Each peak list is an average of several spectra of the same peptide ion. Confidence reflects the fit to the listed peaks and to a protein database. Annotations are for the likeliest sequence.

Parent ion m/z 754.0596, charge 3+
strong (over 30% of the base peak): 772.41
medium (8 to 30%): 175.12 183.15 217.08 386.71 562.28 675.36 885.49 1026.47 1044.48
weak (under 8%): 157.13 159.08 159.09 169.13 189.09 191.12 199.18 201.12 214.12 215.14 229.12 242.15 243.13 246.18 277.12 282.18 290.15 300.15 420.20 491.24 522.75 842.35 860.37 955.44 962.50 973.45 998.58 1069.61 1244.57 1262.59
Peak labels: 175.12 [y1] | 420.20 [y4] | 491.24 [y5] | 562.28 [y6] | 675.36 [y7] | 772.41 [y8] | 386.71 [y8++] | 885.49 [y9] | 998.58 [y10] | 1069.61 [y11] | 159.08 [b2] | 973.45 [b10] | 1044.48 [b11] | 1262.59 [b13] | 842.35 [b9-H2O] | 955.44 [b10-H2O] | 1026.47 [b11-H2O] | 1244.57 [b13-H2O] | 201.12 [int. LD-CO] | 214.12 [int. AAA] | 229.12 [int. LD] | 282.18 [int. PLA] | 290.15 [int. AFA] | 300.15 [int. DAL]
Peptide: SATGLDEDALAFALLPLAAACAR (0.99)
PTMs: none; Share of listed intensity explained: 78%; Cleavages seen: 12 of 22; Organism: Escherichia coli; Order taken from the database: S1-A2, T3-L10, A20-A22

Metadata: The sample derives from Escherichia coli. Acquired with HCD fragmentation.